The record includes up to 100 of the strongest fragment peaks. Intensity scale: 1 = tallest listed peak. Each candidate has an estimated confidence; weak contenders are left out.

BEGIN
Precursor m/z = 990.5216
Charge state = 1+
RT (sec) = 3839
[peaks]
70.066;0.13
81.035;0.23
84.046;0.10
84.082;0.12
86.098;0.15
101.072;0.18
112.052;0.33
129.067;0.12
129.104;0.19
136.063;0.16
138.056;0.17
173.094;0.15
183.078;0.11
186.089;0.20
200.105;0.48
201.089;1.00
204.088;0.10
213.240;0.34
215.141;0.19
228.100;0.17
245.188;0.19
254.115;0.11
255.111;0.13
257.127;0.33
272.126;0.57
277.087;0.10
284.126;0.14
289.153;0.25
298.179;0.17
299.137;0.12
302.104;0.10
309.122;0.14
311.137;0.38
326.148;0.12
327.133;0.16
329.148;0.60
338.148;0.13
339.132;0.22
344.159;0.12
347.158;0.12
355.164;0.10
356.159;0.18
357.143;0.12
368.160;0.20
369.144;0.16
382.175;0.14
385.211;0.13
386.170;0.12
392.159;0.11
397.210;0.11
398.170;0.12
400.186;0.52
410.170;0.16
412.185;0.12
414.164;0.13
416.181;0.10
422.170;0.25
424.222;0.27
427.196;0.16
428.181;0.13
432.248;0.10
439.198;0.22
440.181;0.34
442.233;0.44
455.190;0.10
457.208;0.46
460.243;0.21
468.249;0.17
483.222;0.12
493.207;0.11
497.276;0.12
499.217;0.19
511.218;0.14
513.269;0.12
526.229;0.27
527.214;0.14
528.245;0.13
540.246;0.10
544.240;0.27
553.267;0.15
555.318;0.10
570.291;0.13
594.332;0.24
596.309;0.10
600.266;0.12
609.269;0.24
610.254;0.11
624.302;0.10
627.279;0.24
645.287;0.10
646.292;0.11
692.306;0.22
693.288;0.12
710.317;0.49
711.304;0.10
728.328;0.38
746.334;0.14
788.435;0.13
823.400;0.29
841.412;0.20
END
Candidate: AEAQGSTTLL (confident)
Theoretical neutral mass: 989.5029 Da
Precursor mass error: +11.5 ppm
Explained intensity: 37%
Cleavages seen: 7 of 9
Source protein: Nuclear pore membrane glycoprotein 210 (NUP210, Q8TEM1)
Residues: 612-621
Taxon: Homo sapiens
Residues whose order the peaks leave open: A1-E2
Marked peaks: y2 +LL 245.188, b2 +AE 201.089, b3 +A 272.126, b4 +Q 400.186, b5 +G 457.208, b6 +S 544.240, b7 +T 645.287, b8 +T 746.334, b5-H2O 439.198, b5-NH3 440.181, b6-H2O 526.229, b6-NH3 527.214, b7-H2O 627.279, b8-H2O 728.328, b9-H2O 841.412, a2 173.094, internal AQG 257.127, internal EAQ-H2O 311.137, internal EAQ 329.148, internal AQGS 344.159, internal GSTT 347.158, internal EAQG 386.170, immonium E-H2O 84.046, immonium L/I 86.098, immonium Q 101.072

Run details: The origin of the sample is Homo sapiens. Experimental condition: strain: HAP1; material: cultured cells; extract: HLA class I immunopeptides (W6/32 immunoprecipitation). The workflow contained no protease digestion step. Fragment spectra were generated by HCD and measured on Q Exactive HF.